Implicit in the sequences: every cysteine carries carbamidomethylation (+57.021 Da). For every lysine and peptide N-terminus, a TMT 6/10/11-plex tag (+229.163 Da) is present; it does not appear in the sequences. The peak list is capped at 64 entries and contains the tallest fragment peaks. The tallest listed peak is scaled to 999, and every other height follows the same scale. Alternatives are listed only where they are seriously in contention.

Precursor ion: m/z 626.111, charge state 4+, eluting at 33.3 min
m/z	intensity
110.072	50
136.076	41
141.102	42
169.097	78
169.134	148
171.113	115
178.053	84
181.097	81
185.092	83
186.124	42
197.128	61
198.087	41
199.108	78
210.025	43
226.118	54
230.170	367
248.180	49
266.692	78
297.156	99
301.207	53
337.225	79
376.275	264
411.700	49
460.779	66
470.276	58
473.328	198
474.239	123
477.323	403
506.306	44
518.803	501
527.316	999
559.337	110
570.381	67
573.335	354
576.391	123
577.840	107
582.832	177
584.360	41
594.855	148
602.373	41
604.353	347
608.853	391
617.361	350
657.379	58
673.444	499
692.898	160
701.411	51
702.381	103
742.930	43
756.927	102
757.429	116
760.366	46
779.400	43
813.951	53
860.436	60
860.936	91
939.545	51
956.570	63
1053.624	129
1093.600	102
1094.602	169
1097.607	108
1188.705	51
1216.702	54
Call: APRPAPTPQAPAQNTTPVTK (prob. 99%)
Chemical formula: C105[13C]8H187N29[15N]2O32 | Monoisotopic mass: 2500.4168 Da | Explained intensity: 37% | Residues the ladder does not order: P2-T7, P8-Q9
Peak assignments:
- cleaved tag, 230.170
- int PQA, 297.156
- b1, 301.207
- y4++, 337.225
- y1, 376.275
- b7++, 460.779
- y2, 477.323
- b9++, 573.335
- y3, 576.391
- b10++, 608.853
- b11++, 657.379
- y4, 673.444
- b12++, 692.898
- b13++, 756.927
- b13++ iso1, 757.429
- b14++, 813.951
- a10, 1188.705
- b10, 1216.702

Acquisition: For digestion, trypsin was used.